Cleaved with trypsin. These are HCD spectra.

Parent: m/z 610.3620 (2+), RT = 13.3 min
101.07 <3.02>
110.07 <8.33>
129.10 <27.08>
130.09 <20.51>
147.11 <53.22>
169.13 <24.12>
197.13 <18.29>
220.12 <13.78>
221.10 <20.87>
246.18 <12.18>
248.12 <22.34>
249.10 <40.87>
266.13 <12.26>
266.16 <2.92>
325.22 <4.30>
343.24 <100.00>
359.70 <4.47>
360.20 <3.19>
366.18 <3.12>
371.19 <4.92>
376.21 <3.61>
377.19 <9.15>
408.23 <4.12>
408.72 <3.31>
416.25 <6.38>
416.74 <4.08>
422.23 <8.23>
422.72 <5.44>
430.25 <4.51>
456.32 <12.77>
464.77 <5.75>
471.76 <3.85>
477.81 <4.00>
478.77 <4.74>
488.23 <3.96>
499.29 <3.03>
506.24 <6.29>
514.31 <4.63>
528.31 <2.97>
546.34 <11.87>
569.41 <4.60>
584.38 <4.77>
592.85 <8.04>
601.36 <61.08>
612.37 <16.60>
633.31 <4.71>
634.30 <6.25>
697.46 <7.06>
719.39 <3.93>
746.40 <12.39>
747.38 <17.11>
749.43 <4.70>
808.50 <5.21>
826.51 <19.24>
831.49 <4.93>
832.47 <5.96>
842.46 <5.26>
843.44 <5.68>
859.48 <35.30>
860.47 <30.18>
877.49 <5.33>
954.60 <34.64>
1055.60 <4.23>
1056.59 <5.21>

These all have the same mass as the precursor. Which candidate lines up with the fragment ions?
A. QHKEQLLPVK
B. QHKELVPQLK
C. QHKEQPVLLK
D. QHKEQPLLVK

QHKEQLLPVK, option A. Ion types: b and y; matched: 12 for A, 10 for B, 8 for C and 9 for D.

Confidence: very high
Ion assignments:
- 101.07: a1
- 110.07: imm. H
- 129.10: y1-H2O
- 130.09: y1-NH3
- 147.11: y1
- 169.13: int(PV-CO)
- 197.13: int(PV)
- 246.18: y2
- 248.12: b2-H2O
- 249.10: b2-NH3
- 266.13: b2
- 266.16: int(HK)
- 325.22: y3-H2O
- 343.24: y3
- 371.19: int(EQL)
- 376.21: b3-H2O
- 377.19: b3-NH3
- 430.25: b7-H2O++
- 456.32: y4
- 477.81: y8++
- 478.77: b8-H2O++
- 499.29: int(KEQL)
- 506.24: b4-NH3
- 528.31: b9-H2O++
- 546.34: y9++
- 569.41: y5
- 601.36: precursor-H2O++
- 633.31: b5-H2O
- 634.30: b5-NH3
- 697.46: y6
- 746.40: b6-H2O
- 747.38: b6-NH3
- 808.50: y7-H2O
- 826.51: y7
- 859.48: b7-H2O
- 860.47: b7-NH3
- 877.49: b7
- 954.60: y8
- 1055.60: b9-H2O
- 1056.59: b9-NH3